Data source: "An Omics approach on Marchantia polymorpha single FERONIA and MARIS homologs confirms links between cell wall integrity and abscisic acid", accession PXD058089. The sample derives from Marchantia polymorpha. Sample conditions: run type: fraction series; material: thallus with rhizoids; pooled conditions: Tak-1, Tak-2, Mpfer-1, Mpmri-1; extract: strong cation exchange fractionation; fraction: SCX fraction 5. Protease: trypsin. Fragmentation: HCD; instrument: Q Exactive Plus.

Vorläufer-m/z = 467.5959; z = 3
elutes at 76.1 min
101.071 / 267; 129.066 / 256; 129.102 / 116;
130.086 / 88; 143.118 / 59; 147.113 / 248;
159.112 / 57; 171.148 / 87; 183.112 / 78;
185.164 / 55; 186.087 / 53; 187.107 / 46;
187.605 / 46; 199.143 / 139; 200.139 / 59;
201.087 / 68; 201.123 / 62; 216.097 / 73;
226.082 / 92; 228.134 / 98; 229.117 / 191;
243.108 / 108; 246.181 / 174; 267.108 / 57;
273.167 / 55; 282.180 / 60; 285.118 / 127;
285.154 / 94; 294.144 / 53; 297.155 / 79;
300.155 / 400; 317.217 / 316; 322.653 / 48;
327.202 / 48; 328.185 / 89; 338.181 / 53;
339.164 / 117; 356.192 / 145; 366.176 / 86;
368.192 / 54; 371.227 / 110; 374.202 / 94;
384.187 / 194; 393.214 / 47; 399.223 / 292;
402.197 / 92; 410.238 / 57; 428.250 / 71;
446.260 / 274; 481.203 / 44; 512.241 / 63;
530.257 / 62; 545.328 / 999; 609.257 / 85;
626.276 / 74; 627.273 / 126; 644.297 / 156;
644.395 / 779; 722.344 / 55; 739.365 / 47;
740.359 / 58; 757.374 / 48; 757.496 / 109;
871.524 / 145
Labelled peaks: y1 at 147.113, y2 at 246.181, y3 at 317.217, y3^2 at 159.112, y4 at 446.260, y5 at 545.328, y5^2 at 273.167, y6 at 644.395, y8 at 871.524, b2 at 129.066, b3 at 216.097, b5 at 402.197, b6 at 530.257, b7 at 644.297, y1-H2O at 129.102, y1-NH3 at 130.086, y4-H2O at 428.250, b4-H2O at 285.118, b5-H2O at 384.187, b6-H2O at 512.241, b7-NH3 at 627.273, b8-H2O at 739.365, b8-NH3 at 740.359, a2 at 101.071, a5 at 374.202, internal VV-CO at 171.148, internal SV at 187.107, internal VV at 199.143, internal VQ-CO at 200.139, internal EA at 201.087, internal VE-CO at 201.123, internal VQ at 228.134, internal VE at 229.117, internal QN at 243.108, internal VEA at 300.155, internal NLV at 327.202, internal VVE at 328.185, internal QNL at 356.192, internal VVEA at 399.223
Likeliest peptide: AGSSVQNLVVEAVK [0.99]
Bonds covered: 11 of 13 | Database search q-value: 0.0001 | Source protein: NADP-dependent oxidoreductase domain-containing protein (AXG93_369s1180, A0A176VSL3) | Observed mass: 1399.766 Da